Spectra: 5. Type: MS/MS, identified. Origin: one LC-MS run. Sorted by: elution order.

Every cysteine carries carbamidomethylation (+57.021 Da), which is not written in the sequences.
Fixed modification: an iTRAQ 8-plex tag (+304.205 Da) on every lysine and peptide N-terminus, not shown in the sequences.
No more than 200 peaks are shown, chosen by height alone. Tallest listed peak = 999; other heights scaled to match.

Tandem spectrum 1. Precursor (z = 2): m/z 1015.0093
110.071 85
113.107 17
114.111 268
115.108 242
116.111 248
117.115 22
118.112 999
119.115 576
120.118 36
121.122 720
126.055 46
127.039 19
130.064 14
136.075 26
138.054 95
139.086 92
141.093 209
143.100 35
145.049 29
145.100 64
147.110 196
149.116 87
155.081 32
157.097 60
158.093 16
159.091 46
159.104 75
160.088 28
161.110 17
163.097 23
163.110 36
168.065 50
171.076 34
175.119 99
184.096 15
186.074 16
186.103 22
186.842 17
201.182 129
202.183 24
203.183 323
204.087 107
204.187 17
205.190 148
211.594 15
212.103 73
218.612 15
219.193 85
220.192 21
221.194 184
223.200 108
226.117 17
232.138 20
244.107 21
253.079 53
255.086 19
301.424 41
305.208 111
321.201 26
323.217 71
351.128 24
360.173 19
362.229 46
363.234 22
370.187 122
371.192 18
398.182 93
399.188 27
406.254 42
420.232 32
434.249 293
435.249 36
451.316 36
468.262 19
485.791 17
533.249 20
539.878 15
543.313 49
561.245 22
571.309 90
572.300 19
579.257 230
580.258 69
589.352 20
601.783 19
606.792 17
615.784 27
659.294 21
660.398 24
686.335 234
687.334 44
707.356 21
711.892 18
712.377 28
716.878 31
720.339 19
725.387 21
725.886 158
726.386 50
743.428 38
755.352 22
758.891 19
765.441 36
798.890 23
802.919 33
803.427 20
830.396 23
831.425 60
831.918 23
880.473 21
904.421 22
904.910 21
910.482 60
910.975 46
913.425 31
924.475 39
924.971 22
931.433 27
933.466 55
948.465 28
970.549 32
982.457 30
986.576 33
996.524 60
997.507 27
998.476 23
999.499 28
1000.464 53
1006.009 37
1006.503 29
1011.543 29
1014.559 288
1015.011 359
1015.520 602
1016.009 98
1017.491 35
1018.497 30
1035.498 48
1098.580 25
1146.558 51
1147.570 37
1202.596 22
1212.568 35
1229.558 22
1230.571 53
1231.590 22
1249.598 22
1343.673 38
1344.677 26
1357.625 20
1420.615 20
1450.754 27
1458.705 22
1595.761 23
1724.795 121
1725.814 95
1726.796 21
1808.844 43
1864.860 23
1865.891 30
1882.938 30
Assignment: EHDSGTSKPGGWY, high
Protein: Peptidase M28 domain-containing protein (C7M84_012066, A0A423SZU1)
Cleavage: one end was not made by the enzyme
Interpreted peaks: 118.11 (reporter); 121.12 (reporter); 1015.52 (precursor²⁺ iso1); 119.12 (reporter); 1015.01 (precursor²⁺); 434.25 (b1); 114.11 (reporter); 116.11 (reporter); 115.11 (reporter); 686.34 (b3); 579.26 (y5); 725.89 (b8²⁺); 305.21 (cleaved tag); 571.31 (b2); 110.07 (Imm-H); 212.10 (internal-PGG); 580.26 (y5 iso1); 831.43 (b11²⁺); 1000.46 (b7-H2O); 726.39 (b8²⁺ iso1); 543.31 (a2); 159.09 (Imm-W); 687.33 (b3 iso1); 406.25 (a1); 924.48 (b12²⁺); 1343.67 (y10); 1006.01 (precursor-H2O²⁺); 435.25 (b1 iso1); 120.12 (reporter); 802.92 (b10²⁺); 913.43 (b6-H2O); 716.88 (b8-H2O²⁺); 1011.54 (y6); 1006.50 (precursor-H2O²⁺ iso1); 931.43 (b6); 1450.75 (b8); 1344.68 (y10 iso1); 136.08 (Imm-Y); 1098.58 (y7); 1595.76 (y12); 830.40 (b5); 1458.71 (y11); 924.97 (b12²⁺ iso1); 755.35 (b4-H2O); 117.12 (reporter); 803.43 (b10²⁺ iso1); 113.11 (reporter)

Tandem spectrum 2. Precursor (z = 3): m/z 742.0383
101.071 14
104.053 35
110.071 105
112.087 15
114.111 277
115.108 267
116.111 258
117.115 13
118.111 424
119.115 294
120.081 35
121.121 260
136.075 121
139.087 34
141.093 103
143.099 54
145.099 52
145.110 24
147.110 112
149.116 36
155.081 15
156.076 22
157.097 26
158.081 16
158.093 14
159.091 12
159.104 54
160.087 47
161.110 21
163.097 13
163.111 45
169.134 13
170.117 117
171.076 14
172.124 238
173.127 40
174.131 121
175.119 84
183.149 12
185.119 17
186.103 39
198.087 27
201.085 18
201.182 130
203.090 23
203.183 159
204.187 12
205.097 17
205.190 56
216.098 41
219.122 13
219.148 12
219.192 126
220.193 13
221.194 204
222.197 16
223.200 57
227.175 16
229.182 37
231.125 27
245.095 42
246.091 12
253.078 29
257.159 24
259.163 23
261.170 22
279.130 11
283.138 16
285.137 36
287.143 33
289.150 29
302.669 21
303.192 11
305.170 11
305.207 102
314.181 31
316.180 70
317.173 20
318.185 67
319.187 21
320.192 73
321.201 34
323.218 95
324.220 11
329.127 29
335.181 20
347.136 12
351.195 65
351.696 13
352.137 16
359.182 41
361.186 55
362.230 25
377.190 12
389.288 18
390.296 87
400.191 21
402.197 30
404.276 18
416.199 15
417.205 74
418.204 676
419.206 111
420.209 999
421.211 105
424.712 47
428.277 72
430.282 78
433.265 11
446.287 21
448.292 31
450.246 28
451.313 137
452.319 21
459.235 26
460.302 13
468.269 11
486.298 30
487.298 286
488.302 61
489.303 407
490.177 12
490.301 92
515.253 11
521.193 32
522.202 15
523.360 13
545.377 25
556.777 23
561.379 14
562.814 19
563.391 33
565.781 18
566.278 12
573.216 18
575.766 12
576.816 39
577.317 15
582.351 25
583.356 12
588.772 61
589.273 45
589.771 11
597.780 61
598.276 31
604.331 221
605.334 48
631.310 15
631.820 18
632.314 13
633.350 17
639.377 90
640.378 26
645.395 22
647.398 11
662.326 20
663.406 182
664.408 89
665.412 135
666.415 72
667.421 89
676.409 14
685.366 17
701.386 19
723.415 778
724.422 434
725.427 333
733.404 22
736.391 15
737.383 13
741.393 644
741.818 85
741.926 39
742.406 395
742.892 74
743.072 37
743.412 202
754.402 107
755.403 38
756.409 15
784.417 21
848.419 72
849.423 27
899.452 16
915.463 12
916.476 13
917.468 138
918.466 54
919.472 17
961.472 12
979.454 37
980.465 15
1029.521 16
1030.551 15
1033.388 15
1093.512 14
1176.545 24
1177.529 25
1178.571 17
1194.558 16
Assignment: GQNPM[Oxidation]MNTIYN[Deamidated]GMK, fairly high
Interpreted peaks: 118.11 (reporter); 119.12 (reporter); 114.11 (reporter); 115.11 (reporter); 121.12 (reporter); 116.11 (reporter); 604.33 (b3); 917.47 (y5); 451.31 (y1); 136.08 (Imm-Y); 754.40 (y4); 639.38 (y3); 320.19 (y3²⁺); 848.42 (b5); 918.47 (y5 iso1); 605.33 (b3 iso1); 755.40 (y4 iso1); 979.45 (b6); 104.05 (Imm-M); 849.42 (b5 iso1); 459.24 (y5²⁺); 640.38 (y3 iso1); 1177.53 (b8-NH3); 582.35 (y2); 362.23 (b1); 1176.55 (b8-H2O); 452.32 (y1 iso1); 784.42 (b5-CH4SO); 701.39 (b4); 919.47 (y5 iso2); 1194.56 (b8); 980.47 (b6 iso1); 1030.55 (y6); 756.41 (y4 iso2); 736.39 (y4-H2O); 1093.51 (b7); 101.07 (Imm-Q); 117.12 (reporter); 737.38 (y4-NH3); 915.46 (b6-CH4SO); 583.36 (y2 iso1)

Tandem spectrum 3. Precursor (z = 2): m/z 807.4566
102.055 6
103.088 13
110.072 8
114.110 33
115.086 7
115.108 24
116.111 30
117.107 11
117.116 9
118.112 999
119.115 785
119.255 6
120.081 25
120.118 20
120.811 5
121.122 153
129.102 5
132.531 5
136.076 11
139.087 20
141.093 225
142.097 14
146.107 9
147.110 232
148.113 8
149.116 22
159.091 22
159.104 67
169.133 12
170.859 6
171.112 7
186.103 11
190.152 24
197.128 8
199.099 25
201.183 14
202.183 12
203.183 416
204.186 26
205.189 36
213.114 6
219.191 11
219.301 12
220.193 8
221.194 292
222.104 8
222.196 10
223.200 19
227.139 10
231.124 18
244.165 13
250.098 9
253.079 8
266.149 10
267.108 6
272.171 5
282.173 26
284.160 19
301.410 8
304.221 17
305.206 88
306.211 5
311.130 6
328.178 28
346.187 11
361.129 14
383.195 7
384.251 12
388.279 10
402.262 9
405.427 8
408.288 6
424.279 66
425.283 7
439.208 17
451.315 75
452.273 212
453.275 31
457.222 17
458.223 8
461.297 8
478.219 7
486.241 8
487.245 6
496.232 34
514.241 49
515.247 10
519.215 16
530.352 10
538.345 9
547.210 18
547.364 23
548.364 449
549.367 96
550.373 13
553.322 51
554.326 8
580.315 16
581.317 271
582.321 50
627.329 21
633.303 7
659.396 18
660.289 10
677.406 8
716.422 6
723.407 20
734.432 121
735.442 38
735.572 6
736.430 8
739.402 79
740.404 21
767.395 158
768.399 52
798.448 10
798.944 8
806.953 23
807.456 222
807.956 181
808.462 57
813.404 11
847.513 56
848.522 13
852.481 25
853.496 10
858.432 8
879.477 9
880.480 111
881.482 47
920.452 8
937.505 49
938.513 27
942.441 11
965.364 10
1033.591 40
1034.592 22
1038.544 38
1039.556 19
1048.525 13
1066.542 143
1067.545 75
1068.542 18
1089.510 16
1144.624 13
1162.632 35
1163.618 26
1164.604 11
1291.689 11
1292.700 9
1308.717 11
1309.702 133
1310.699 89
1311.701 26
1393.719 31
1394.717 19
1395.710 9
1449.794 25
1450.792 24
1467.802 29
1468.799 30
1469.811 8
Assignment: FEWLGEPK, high
Cleavage: one end was not made by the enzyme
Interpreted peaks: 118.11 (reporter); 119.12 (reporter); 548.36 (y2); 581.32 (b2); 807.46 (precursor²⁺); 452.27 (b1); 807.96 (precursor²⁺ iso1); 767.40 (b3); 121.12 (reporter); 1066.54 (b6); 734.43 (y4); 880.48 (b4); 549.37 (y2 iso1); 739.40 (a3); 451.32 (y1); 1067.55 (b6 iso1); 424.28 (a1); 808.46 (precursor²⁺ iso2); 847.51 (y5); 768.40 (b3 iso1); 553.32 (a2); 582.32 (b2 iso1); 937.51 (b5); 881.48 (b4 iso1); 1033.59 (y6); 1038.54 (a6); 1162.63 (y7); 114.11 (reporter); 453.28 (b1 iso1); 116.11 (reporter); 938.51 (b5 iso1); 852.48 (a4); 115.11 (reporter); 159.09 (Imm-W); 1034.59 (y6 iso1); 740.40 (a3 iso1); 120.12 (reporter); 1039.56 (a6 iso1); 659.40 (y3-H2O); 1068.54 (b6 iso2); 1144.62 (y7-H2O); 550.37 (y2 iso2); 848.52 (y5 iso1); 1048.53 (b6-H2O); 117.11 (reporter); 798.45 (precursor-H2O²⁺); 117.12 (reporter); 554.33 (a2 iso1); 798.94 (precursor-H2O²⁺ iso1); 677.41 (y3); 425.28 (a1 iso1); 171.11 (internal-LG); 716.42 (y4-H2O); 102.06 (Imm-E)

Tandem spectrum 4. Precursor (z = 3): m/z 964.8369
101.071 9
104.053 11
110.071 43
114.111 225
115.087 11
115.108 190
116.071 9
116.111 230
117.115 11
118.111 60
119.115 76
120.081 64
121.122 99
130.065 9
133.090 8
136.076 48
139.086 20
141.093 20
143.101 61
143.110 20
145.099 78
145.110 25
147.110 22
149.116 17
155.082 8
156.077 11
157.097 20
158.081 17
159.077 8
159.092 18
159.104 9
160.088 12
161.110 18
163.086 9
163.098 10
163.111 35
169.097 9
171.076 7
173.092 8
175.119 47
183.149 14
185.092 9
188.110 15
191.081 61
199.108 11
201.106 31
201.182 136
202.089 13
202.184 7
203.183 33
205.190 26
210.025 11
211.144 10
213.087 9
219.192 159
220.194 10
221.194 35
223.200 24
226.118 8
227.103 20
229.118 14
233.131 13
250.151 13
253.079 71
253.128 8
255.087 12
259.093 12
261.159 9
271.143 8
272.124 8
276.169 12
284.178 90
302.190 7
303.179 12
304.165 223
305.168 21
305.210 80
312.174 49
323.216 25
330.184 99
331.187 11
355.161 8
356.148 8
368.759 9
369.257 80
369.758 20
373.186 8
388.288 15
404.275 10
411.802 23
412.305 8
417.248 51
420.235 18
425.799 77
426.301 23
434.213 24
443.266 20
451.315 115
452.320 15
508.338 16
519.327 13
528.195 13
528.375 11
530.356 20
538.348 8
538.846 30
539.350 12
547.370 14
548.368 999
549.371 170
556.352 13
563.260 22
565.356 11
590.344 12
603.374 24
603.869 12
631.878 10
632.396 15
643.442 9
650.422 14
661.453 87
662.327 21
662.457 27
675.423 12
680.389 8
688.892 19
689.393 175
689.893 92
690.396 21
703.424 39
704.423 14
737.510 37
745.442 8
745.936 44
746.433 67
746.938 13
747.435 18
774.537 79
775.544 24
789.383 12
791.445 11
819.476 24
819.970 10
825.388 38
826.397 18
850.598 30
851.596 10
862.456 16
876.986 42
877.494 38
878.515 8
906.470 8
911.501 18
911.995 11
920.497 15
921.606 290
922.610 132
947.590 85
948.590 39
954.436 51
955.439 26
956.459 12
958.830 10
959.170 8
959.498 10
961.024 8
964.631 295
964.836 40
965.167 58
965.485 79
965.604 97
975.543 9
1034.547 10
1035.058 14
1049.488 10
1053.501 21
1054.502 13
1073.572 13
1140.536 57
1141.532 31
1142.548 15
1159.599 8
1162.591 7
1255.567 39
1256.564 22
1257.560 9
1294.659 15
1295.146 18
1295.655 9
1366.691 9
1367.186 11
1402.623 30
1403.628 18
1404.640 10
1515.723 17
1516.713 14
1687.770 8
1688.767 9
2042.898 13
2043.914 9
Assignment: KLPEEGDLFDSVEYVEMQR, high
Protein: Putative E1b-55kD-associated protein (C7M84_014819, A0A3R7SMF4)
Cleavage: one end was not made by the enzyme
Interpreted peaks: 116.11 (reporter); 114.11 (reporter); 115.11 (reporter); 689.39 (b7²⁺); 121.12 (reporter); 689.89 (b7²⁺ iso1); 305.21 (cleaved tag); 369.26 (b1²⁺); 425.80 (b2²⁺); 119.12 (reporter); 746.43 (b8²⁺ iso1); 118.11 (reporter); 965.17 (precursor³⁺ iso1); 1140.54 (y9); 954.44 (y7); 136.08 (Imm-Y); 175.12 (y1); 745.94 (b8²⁺); 876.99 (b10²⁺); 964.84 (precursor³⁺); 1255.57 (y10); 825.39 (y6); 877.49 (b10²⁺ iso1); 737.51 (b1); 1141.53 (y9 iso1); 1402.62 (y11); 538.85 (b4²⁺); 850.60 (b2); 955.44 (y7 iso1); 434.21 (y3); 603.37 (b5²⁺); 819.48 (b9²⁺); 426.30 (b2²⁺ iso1); 1256.56 (y10 iso1); 563.26 (y4); 662.33 (y5); 1053.50 (y8); 690.40 (b7²⁺ iso2); 369.76 (b1²⁺ iso1); 826.40 (y6 iso1); 1403.63 (y11 iso1); 747.44 (b8²⁺ iso3); 911.50 (b11-H2O²⁺); 1515.72 (y12); 920.50 (b11²⁺); 1516.71 (y12 iso1); 2042.90 (y17); 1054.50 (y8 iso1); 528.20 (internal-PEEGD); 746.94 (b8²⁺ iso2); 539.35 (b4²⁺ iso1); 303.18 (y2); 117.12 (reporter); 912.00 (b11-H2O²⁺ iso1); 104.05 (Imm-M); 959.50 (precursor-H2O³⁺ iso2); 851.60 (b2 iso1); 1404.64 (y11 iso2); 1034.55 (b13²⁺); 631.88 (b6²⁺); 958.83 (precursor-H2O³⁺); 1257.56 (y10 iso2); 2043.91 (y17 iso1); 101.07 (Imm-Q); 1688.77 (y14 iso1); 1687.77 (y14); 680.39 (b7-H2O²⁺); 959.17 (precursor-H2O³⁺ iso1); 961.02 (b12-H2O²⁺)

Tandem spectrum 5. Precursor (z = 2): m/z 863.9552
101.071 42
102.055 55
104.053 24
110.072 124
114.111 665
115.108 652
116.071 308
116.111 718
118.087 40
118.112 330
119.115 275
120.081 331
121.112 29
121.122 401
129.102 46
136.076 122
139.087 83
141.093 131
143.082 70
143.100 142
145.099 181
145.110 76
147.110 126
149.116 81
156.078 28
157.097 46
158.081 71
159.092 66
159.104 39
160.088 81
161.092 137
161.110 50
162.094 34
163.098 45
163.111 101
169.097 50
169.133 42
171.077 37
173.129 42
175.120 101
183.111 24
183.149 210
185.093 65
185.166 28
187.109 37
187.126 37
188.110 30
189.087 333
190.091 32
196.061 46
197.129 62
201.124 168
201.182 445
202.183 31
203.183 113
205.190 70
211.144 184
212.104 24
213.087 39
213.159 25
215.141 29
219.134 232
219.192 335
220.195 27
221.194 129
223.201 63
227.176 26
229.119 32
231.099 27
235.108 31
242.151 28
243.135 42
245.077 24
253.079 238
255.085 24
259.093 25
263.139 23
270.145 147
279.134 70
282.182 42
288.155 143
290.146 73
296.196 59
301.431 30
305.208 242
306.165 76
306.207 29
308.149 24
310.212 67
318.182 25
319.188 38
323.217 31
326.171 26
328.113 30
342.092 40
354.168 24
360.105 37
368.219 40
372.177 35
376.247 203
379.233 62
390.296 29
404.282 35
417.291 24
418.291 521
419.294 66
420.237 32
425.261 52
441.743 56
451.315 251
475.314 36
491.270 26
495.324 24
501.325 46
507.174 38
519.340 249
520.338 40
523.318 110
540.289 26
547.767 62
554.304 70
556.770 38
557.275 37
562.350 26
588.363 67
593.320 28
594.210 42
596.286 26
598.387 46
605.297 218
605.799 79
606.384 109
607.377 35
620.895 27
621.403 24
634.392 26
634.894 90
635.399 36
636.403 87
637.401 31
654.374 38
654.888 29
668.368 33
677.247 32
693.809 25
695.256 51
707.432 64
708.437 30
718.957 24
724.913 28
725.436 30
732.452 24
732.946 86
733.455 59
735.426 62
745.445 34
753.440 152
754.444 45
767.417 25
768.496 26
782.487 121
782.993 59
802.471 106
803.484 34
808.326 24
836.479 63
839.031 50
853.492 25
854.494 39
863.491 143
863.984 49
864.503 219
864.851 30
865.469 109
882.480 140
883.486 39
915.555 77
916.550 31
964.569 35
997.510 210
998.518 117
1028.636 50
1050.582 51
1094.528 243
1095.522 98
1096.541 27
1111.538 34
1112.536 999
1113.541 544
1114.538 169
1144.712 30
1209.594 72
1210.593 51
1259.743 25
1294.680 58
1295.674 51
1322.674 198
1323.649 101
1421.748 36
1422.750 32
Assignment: LTSFEDDPLVSTV, high
Protein: Xaa-Pro aminopeptidase 2 (C7M84_012074, A0A423UA16)
Cleavage: one end was not made by the enzyme
Interpreted peaks: 1112.54 (b7); 116.11 (reporter); 114.11 (reporter); 115.11 (reporter); 1113.54 (b7 iso1); 418.29 (b1); 121.12 (reporter); 118.11 (reporter); 119.12 (reporter); 519.34 (b2); 1094.53 (b7-H2O); 219.13 (y2); 997.51 (b6); 1322.67 (b9); 1114.54 (b7 iso2); 201.12 (y2-H2O); 753.44 (b4); 288.16 (y3-H2O); 882.48 (b5); 998.52 (b6 iso1); 606.38 (b3); 1095.52 (b7-H2O iso1); 306.17 (y3); 1209.59 (b8); 310.21 (internal-PLV); 588.36 (b3-H2O); 419.29 (b1 iso1); 735.43 (b4-H2O); 1294.68 (a9); 102.06 (Imm-E); 1295.67 (a9 iso1); 1210.59 (b8 iso1); 501.33 (b2-H2O); 754.44 (b4 iso1); 342.09 (internal-EDD-H2O); 520.34 (b2 iso1); 883.49 (b5 iso1); 854.49 (a5); 360.11 (internal-EDD); 1421.75 (b10); 1422.75 (b10 iso1); 328.11 (internal-DDP); 121.11 (reporter); 390.30 (a1); 326.17 (internal-DPL)

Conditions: The sample derives from Penaeus vannamei. Sample conditions: material: hepatopancreas; treatment: white spot syndrome virus infection; time: 12 h post infection. Digested with trypsin. The mass spectrometer was Q Exactive HF.